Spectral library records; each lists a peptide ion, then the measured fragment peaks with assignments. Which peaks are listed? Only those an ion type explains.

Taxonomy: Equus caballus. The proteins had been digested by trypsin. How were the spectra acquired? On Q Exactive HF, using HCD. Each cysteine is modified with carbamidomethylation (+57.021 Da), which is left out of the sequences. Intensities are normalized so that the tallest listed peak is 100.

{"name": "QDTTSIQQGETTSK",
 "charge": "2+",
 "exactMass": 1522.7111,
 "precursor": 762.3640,
 "productMz": [861.40, 878.42, 622.30, 1078.54, 753.36, 991.51, 244.09, 750.36, 733.34, 436.24, 234.15, 129.10, 335.19, 1179.59, 1280.64, 226.08, 328.11, 227.07, 860.41, 732.35, 327.13, 345.14, 101.07, 429.16, 147.11, 242.15, 216.10, 756.35, 515.21, 1061.51, 428.18, 565.28, 257.12, 1395.65, 130.09, 159.08, 628.29, 199.07, 1060.53, 884.42, 187.07, 315.13, 216.13, 217.08],
 "intensity": [100, 99, 82, 80, 64, 63, 54, 52, 50, 47, 45, 42, 37, 36, 33, 33, 27, 25, 25, 24, 23, 22, 21, 21, 19, 16, 16, 16, 15, 13, 12, 11, 11, 11, 11, 10, 10, 9, 9, 9, 8, 6, 6, 6],
 "ann": ["y8-NH3", "y8", "y6", "y10", "parent-H2O²⁺", "y9", "b2", "y7", "y7-NH3", "y4", "y2", "y1-H2O", "y3", "y11", "y12", "b2-H2O", "b3-NH3", "b2-NH3", "y8-H2O", "y7-H2O", "b3-H2O", "b3", "a1", "b4-NH3", "y1", "internal IQ", "a2", "b7-H2O", "b5-H2O", "y10-NH3", "b4-H2O", "y5", "internal QQ", "y13", "y1-NH3", "internal GE-CO", "b6-H2O", "internal DT-H2O", "y10-H2O", "b8-H2O", "internal GE", "internal QGE", "y2-H2O", "internal DT"]}
Assignment confidence: very strong

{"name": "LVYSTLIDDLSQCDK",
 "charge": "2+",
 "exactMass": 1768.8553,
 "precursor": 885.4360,
 "productMz": [136.08, 1093.48, 213.16, 980.40, 185.17, 129.10, 637.26, 147.11, 1394.64, 1557.70, 865.38, 101.07, 750.35, 1307.61, 1206.57, 422.17, 130.09, 659.37, 546.29, 654.32, 645.30, 376.23],
 "intensity": [100, 65, 64, 64, 63, 55, 47, 27, 27, 26, 24, 24, 23, 22, 21, 20, 16, 15, 13, 13, 12, 11],
 "ann": ["immonium Y", "y9", "b2", "y8", "a2", "y1-H2O", "y5", "y1", "y12", "y13", "y7", "immonium Q", "y6", "y11", "y10", "y3", "y1-NH3", "b6-H2O", "b5-H2O", "y11²⁺", "y11-H2O²⁺", "b3"]}
Assignment confidence: very strong

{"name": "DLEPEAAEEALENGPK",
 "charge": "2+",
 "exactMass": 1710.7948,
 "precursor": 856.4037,
 "productMz": [129.10, 147.11, 201.12, 130.09, 229.12, 986.48, 1128.56, 1354.65, 1057.51, 677.83, 102.06, 728.39, 244.17, 1257.60, 1040.50, 847.40, 544.28, 301.19, 657.35, 415.23, 1111.52, 226.15],
 "intensity": [100, 37, 37, 29, 27, 23, 21, 21, 20, 17, 15, 13, 12, 11, 11, 10, 10, 10, 9, 9, 9, 8],
 "ann": ["y1-H2O", "y1", "a2", "y1-NH3", "b2", "y9", "y11", "y13", "y10", "y13²⁺", "immonium E", "y7", "y2", "y12", "y10-NH3", "parent-H2O²⁺", "y5", "y3", "y6", "y4", "y11-NH3", "y2-H2O"]}
Assignment confidence: very strong

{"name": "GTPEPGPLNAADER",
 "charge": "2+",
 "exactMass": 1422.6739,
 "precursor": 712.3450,
 "productMz": [520.26, 1039.52, 304.16, 175.12, 942.46, 885.44, 675.31, 443.22, 238.12, 561.26, 159.08, 490.22, 471.73, 158.09, 228.14, 131.08, 788.39, 256.13, 633.31, 1150.55],
 "intensity": [100, 96, 58, 26, 20, 20, 20, 19, 12, 11, 9, 7, 6, 6, 6, 5, 5, 5, 5, 4],
 "ann": ["y10²⁺", "y10", "y2", "y1", "y9", "y8", "y6", "y8²⁺", "b3-H2O", "y5", "b2", "y4", "y9²⁺", "y1-NH3", "a3", "a2", "y7", "b3", "y12²⁺", "y11-H2O"]}
Assignment confidence: very strong